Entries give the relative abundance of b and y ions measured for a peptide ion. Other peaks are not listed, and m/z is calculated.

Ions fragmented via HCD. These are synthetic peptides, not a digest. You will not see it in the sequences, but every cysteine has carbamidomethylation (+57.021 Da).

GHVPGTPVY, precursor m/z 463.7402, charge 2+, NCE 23
182.08: 100 <y(1)>
195.09: 4 <b(2)>
275.14: 1 <b(6)++>
281.15: 4 <y(2)>
294.16: 21 <b(3)>
323.67: 81 <b(7)++>
373.20: 29 <b(8)++>
378.20: 26 <y(3)>
549.28: 60 <b(6)>
633.32: 4 <y(6)>
745.40: 93 <b(8)>

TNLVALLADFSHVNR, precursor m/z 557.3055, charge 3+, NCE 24
216.10: 53 <b(2)>
289.16: 3 <y(2)>
329.18: 34 <b(3)>
380.20: 2 <y(6)++>
388.23: 2 <y(3)>
428.25: 8 <b(4)>
437.71: 3 <y(7)++>
473.23: 11 <y(8)++>
499.29: 3 <b(5)>
525.29: 3 <y(4)>
529.77: 22 <y(9)++>
586.31: 24 <y(10)++>
612.32: 4 <y(5)>
621.83: 100 <y(11)++>
671.37: 60 <y(12)++>
727.91: 39 <y(13)++>
759.39: 4 <y(6)>
784.93: 3 <y(14)++>
874.42: 5 <y(7)>
945.45: 8 <y(8)>
1058.54: 3 <y(9)>

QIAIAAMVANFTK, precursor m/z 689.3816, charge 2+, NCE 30
147.11: 10 <y(1)>
242.15: 31 <b(2)>
248.16: 9 <y(2)>
313.19: 42 <b(3)>
395.23: 7 <y(3)>
426.27: 8 <b(4)>
497.31: 3 <b(5)>
509.27: 14 <y(4)>
580.31: 25 <y(5)>
679.38: 23 <y(6)>
810.42: 27 <y(7)>
881.45: 55 <y(8)>
952.49: 100 <y(9)>
1065.58: 39 <y(10)>
1136.61: 68 <y(11)>

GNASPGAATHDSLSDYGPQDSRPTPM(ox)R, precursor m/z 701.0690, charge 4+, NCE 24
172.07: 16 <b(2)>
243.11: 11 <b(3)>
330.14: 12 <b(4)>
430.72: 4 <y(7)++>
600.79: 1 <y(10)++>
629.30: 3 <y(11)++>
692.31: 11 <y(18)+++>
710.84: 5 <y(12)++>
749.67: 3 <y(20)+++>
768.35: 3 <y(13)++>
792.36: 7 <y(22)+++>
811.86: 5 <y(14)++>
824.71: 100 <y(23)+++>
853.72: 26 <y(24)+++>
877.40: 12 <y(25)+++>
911.92: 3 <y(16)++>

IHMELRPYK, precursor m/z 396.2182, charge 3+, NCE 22
147.11: 7 <y(1)>
251.15: 25 <b(2)>
282.17: 4 <y(4)++>
338.71: 30 <y(5)++>
382.19: 3 <b(3)>
390.71: 3 <b(6)++>
403.23: 17 <y(6)++>
407.23: 3 <y(3)>
468.75: 100 <y(7)++>
511.23: 7 <b(4)>
520.77: 11 <b(8)++>
537.28: 82 <y(8)++>
676.41: 6 <y(5)>
805.46: 7 <y(6)>
936.50: 3 <y(7)>

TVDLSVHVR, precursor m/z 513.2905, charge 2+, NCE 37
175.12: 48 <y(1)>
201.12: 34 <b(2)>
274.19: 8 <y(2)>
299.18: 3 <y(5)++>
316.15: 21 <b(3)>
355.72: 2 <y(6)++>
411.25: 12 <y(3)>
413.23: 3 <y(7)++>
510.31: 12 <y(4)>
597.35: 41 <y(5)>
710.43: 32 <y(6)>
825.46: 100 <y(7)>
924.53: 4 <y(8)>

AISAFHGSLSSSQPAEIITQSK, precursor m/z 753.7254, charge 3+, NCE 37
147.11: 14 <y(1)>
185.13: 37 <b(2)>
234.14: 35 <y(2)>
272.16: 9 <b(3)>
314.17: 14 <b(6)++>
343.20: 12 <b(4)>
362.20: 21 <y(3)>
463.25: 100 <y(4)>
486.25: 4 <b(10)++>
490.27: 5 <b(5)>
493.78: 21 <y(9)++>
576.34: 59 <y(5)>
627.32: 27 <b(6)>
684.35: 18 <b(7)>
689.42: 38 <y(6)>
771.38: 32 <b(8)>
818.46: 41 <y(7)>
884.46: 24 <b(9)>
885.46: 13 <y(17)++>
889.50: 39 <y(8)>
971.49: 15 <b(10)>
986.55: 90 <y(9)>
1058.53: 9 <b(11)>
1145.56: 6 <b(12)>
1273.62: 15 <b(13)>

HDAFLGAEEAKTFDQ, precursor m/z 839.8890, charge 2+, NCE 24
147.08: 48 <y(1)>
253.09: 95 <b(2)>
262.10: 26 <y(2)>
324.13: 98 <b(3)>
409.17: 11 <y(3)>
471.20: 85 <b(4)>
510.22: 16 <y(4)>
584.28: 91 <b(5)>
585.28: 24 <b(11)++>
635.81: 15 <b(12)++>
638.31: 23 <y(5)>
641.30: 25 <b(6)>
709.35: 40 <y(6)>
712.34: 28 <b(7)>
766.85: 100 <b(14)++>
838.39: 18 <y(7)>
841.38: 20 <b(8)>
967.44: 22 <y(8)>
970.43: 20 <b(9)>
1038.47: 19 <y(9)>
1041.46: 21 <b(10)>
1095.50: 93 <y(10)>
1169.56: 17 <b(11)>
1208.58: 52 <y(11)>
1270.61: 6 <b(12)>
1355.65: 46 <y(12)>
1417.67: 9 <b(13)>
1426.68: 33 <y(13)>
1532.70: 19 <b(14)>

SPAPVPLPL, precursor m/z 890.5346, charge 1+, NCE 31
185.09: 6 <b(2)>
229.15: 100 <y(2)>
256.13: 15 <b(3)>
342.24: 2 <y(3)>
353.18: 17 <b(4)>
439.29: 30 <y(4)>
452.25: 40 <b(5)>
549.30: 4 <b(6)>
635.41: 10 <y(6)>
662.39: 23 <b(7)>
706.45: 2 <y(7)>

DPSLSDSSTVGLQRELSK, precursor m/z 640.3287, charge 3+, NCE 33
147.11: 11 <y(1)>
213.09: 25 <b(2)>
234.14: 18 <y(2)>
300.12: 39 <b(3)>
347.23: 6 <y(3)>
413.20: 3 <b(4)>
465.77: 6 <y(8)++>
476.27: 3 <y(4)>
500.24: 4 <b(5)>
515.31: 7 <y(9)++>
565.83: 6 <y(10)++>
609.35: 8 <y(11)++>
632.37: 6 <y(5)>
652.86: 38 <y(12)++>
710.38: 26 <y(13)++>
753.89: 100 <y(14)++>
760.43: 11 <y(6)>
810.43: 33 <y(15)++>
853.95: 45 <y(16)++>
873.52: 6 <y(7)>
902.48: 2 <y(17)++>
930.54: 55 <y(8)>
1029.61: 16 <y(9)>
1130.65: 10 <y(10)>
1217.68: 5 <y(11)>
1304.72: 2 <y(12)>
1419.74: 2 <y(13)>